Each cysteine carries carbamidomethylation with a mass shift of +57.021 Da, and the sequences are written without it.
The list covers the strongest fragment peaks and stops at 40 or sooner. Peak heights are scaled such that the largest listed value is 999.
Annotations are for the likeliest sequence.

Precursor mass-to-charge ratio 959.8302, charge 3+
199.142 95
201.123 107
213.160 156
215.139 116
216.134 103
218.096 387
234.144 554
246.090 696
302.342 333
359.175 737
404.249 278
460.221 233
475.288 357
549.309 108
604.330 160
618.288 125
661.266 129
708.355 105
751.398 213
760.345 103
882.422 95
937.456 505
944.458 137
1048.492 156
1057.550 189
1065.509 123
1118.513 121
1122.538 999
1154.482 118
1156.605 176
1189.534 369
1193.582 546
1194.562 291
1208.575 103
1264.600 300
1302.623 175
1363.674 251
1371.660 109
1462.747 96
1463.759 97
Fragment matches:
  199.142 internal-VV
  201.123 internal-IS
  213.160 internal-LV
  215.139 internal-IT
  216.134 y_2-H2O
  218.096 a_2
  234.144 y_2
  246.090 b_2
  359.175 b_3
  404.249 y_4
  460.221 b_4
  475.288 y_5
  604.330 y_6
  618.288 b_6
  751.398 y_7
  937.456 y_9
  1048.492 y_10-NH3
  1065.509 y_10
  1118.513 b_11
  1122.538 y_11
  1189.534 b_12
  1193.582 y_12
  1264.600 y_13
  1302.623 b_13
  1363.674 y_14
  1462.747 y_15
  1463.759 y_15 M+1
Rank 1: NMITGTSQADVAILVVAAGQGEFEAGISK - 99%
Modified residues: none | Formula: C124H205N33O43S | Precursor error: +3.4 ppm | Matched intensity: 80% | Stretches of unproven order: N1-M2, G5-T6, S7-V11, G21-E22, G26-I27, S28-K29

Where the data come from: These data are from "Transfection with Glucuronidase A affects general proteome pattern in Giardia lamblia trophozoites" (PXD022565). Sample source (organism): Giardia duodenalis assemblage B. The sample: strain: WBC6; material: trophozoites; genotype: wild type (untransfected); medium: modified TYI-S-33. Digest: trypsin. The mass spectrometer used was Q Exactive HF, with HCD as the fragmentation method.